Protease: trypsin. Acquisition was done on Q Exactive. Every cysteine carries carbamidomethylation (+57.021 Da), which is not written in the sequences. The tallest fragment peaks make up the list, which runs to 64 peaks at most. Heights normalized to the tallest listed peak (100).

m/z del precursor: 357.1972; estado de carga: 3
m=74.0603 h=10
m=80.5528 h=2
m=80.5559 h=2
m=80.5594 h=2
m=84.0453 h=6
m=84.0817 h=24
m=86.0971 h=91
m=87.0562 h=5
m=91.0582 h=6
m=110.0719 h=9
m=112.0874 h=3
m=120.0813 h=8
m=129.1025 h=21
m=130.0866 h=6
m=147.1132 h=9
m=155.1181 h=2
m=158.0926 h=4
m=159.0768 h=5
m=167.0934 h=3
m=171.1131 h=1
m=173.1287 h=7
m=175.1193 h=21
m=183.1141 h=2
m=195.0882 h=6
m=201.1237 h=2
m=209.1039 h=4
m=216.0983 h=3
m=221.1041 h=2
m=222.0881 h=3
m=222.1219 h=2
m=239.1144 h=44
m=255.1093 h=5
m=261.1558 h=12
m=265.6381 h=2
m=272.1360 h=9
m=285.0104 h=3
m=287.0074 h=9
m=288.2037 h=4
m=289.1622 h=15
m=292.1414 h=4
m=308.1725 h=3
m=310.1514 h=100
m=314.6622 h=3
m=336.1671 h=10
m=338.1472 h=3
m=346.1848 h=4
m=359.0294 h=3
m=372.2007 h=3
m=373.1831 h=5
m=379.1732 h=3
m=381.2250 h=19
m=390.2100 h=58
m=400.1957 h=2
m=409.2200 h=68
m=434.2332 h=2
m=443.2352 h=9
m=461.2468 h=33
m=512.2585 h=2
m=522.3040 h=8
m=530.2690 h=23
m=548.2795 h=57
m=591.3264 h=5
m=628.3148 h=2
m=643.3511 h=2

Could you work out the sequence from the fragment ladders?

Given a precursor m/z of 357.1972 and a charge of 3+, the neutral mass equals 1068.570 Da.

y ladder from the C-terminus, baseline water + proton = 19.018:
y1 175.1193: +156.1015 = R
y2 289.1622: +114.0429 = N
y3 390.2100: +101.0478 = T
y4 461.2468: +71.0368 = A
y5 548.2795: +87.0327 = S
Delta mass, final y ion to intact peptide (MH+): 521.30 = a gap (residues unknown)

b series | from N-terminus | start H+ (1.007):
b2 239.1144: +238.1071 = a gap that fits H + T (order open)
b3 310.1514: +71.0370 = A
b4 409.2200: +99.0686 = V
b5 522.3040: +113.0840 = L/I

Together the steps give {238.1071}AVLSATNR, with each open stretch written as its mass. L = Leu or Ile.

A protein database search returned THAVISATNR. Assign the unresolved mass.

238.1071: TH, 238.107 by calculation
Calculated mass 1068.568 Da; observed 1068.570 Da.

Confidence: high, 99%
Assignments: 74.0603 a1+ | 86.0971 immonium L/I | 87.0562 immonium N | 110.0719 immonium H | 112.0874 immonium R-NH3 | 158.0926 y1-NH3+ | 159.0768 internal SA | 171.1131 internal AV | 173.1287 internal IS-CO | 175.1193 y1+ | 183.1141 internal IS-H2O | 201.1237 internal IS | 209.1039 internal HA | 216.0983 internal TN | 221.1041 b2-H2O+ | 222.1219 y4-H2O++ | 239.1144 b2+ | 265.6381 y5-H2O++ | 272.1360 y2-NH3+ | 289.1622 y2+ | 292.1414 b3-H2O+ | 308.1725 internal HAV | 310.1514 b3+ | 372.2007 y3-H2O+ | 373.1831 y3-NH3+ | 381.2250 a4+ | 390.2100 y3+ | 409.2200 b4+ | 443.2352 y4-H2O+ | 461.2468 y4+ | 522.3040 b5+ | 530.2690 y5-H2O+ | 548.2795 y5+ | 591.3264 b6-H2O+ | 643.3511 y6-H2O+